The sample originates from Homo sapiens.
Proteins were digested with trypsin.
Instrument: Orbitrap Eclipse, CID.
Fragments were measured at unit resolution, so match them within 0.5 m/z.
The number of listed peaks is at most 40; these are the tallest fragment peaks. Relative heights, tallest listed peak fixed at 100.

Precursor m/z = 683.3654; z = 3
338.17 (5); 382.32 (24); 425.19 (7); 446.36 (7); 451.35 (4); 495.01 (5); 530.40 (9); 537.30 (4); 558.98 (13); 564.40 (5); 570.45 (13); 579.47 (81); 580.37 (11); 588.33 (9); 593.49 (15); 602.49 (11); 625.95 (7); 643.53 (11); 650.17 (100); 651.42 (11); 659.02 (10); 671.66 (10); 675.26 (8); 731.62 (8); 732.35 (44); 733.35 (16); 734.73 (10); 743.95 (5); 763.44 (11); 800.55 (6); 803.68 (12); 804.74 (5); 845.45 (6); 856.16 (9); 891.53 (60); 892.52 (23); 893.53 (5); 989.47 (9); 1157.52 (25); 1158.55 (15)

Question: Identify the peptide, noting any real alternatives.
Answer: [+304.2071]-TMLLQPAGSLGSYSYR (prob. 99%)

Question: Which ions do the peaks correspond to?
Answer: 338.17 -> y2, 382.32 -> b4++, 425.19 -> y3, 446.36 -> b5++, 537.30 -> b2, 558.98 -> b8++, 570.45 -> y11-H2O++, 579.47 -> y11++, 588.33 -> y4, 593.49 -> b9-H2O++, 602.49 -> b9++, 643.53 -> y12++, 650.17 -> b10-H2O++, 659.02 -> b10++, 675.26 -> y5, 732.35 -> y6, 733.35 -> y6 isotope, 763.44 -> b4, 803.68 -> b13-H2O++, 845.45 -> y7, 856.16 -> b14++, 891.53 -> b5, 892.52 -> b5 isotope, 989.47 -> y9, 1157.52 -> y11, 1158.55 -> y11 isotope

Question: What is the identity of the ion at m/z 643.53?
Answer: mz=643.53; ion=y12++; description=the last 12 residues (QPAGSLGSYSYR), charge 2+

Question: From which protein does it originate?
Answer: Prostaglandin-H2 D-isomerase (PTGDS, P41222), residues 93 to 108.

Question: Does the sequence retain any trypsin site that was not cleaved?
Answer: Zero missed sites.

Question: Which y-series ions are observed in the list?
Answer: y2, y3, y4, y5, y6, y7, y9, y11 and y12.